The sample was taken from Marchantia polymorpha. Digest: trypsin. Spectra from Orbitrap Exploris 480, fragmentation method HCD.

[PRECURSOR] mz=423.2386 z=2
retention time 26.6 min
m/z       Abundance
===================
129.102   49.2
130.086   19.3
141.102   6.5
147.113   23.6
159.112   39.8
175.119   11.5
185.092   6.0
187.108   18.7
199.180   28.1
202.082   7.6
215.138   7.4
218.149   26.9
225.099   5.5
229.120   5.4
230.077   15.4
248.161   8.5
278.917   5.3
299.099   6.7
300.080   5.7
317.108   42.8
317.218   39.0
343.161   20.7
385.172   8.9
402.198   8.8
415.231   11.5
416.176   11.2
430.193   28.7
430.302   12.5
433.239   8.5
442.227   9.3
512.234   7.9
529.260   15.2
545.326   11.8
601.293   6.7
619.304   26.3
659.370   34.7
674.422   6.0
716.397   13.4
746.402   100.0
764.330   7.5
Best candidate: VSNDIVAK
Confidence: firm
Could also be: -
Formula: C36H64N10O13 | Theoretical neutral mass: 844.4654 Da | Precursor error: -3.3 ppm | Explained intensity: 75% | Bonds covered: 7 of 7 | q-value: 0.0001 | Stretches of unproven order: none
Labelled peaks: {"746.402": "y7", "129.102": "y1-H2O", "317.108": "internal SND", "159.112": "a2", "317.218": "y3", "659.370": "y6", "430.193": "internal SNDI", "218.149": "y2", "147.113": "y1", "343.161": "internal NDI", "130.086": "y1-NH3", "187.108": "b2", "230.077": "internal ND", "529.260": "b5", "430.302": "y4", "545.326": "y5", "416.176": "b4", "442.227": "internal NDIV", "512.234": "b5-NH3", "202.082": "internal SN", "299.099": "internal SND-H2O", "229.120": "internal DI"}